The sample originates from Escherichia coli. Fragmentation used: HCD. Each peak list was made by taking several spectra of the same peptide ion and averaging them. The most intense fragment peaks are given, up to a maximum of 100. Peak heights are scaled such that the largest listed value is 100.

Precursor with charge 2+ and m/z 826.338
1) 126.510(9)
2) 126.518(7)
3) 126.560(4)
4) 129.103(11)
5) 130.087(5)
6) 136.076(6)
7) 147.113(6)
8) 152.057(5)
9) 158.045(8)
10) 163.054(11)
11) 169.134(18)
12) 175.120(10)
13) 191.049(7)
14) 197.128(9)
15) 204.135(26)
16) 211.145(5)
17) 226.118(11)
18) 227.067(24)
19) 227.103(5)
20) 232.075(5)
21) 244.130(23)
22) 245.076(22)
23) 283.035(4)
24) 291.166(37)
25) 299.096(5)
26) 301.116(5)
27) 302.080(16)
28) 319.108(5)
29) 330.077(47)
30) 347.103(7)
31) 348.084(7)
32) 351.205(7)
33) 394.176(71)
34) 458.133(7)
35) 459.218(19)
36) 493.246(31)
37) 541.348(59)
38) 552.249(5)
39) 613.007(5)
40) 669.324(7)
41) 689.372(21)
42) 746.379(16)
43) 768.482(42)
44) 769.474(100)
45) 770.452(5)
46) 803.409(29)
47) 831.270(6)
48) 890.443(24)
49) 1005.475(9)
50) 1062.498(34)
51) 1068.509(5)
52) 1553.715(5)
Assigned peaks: 147.11 y(1) +K, 204.14 y(2) +G, 291.17 y(3) +S, 746.38 y(7), 803.41 y(8) +G, 1062.50 y(11) +DSG, 158.05 b(1) +[Acetyl]-D, 245.08 b(2) +S, 129.10 y(1)-H2O, 130.09 y(1)-NH3, 227.07 b(2)-H2O, 831.27 b(8)-H2O, 301.12 int(QGD)
Rank 1: [Acetyl]-DSC[Carbamidomethyl]QGDSGGPVVC[Carbamidomethyl]SGK
Probability: 0.98
Formula: C63H102N20O28S2; Matched intensity: 26%; Residues whose order the peaks leave open: C3-G5, D6-G8, P10-C13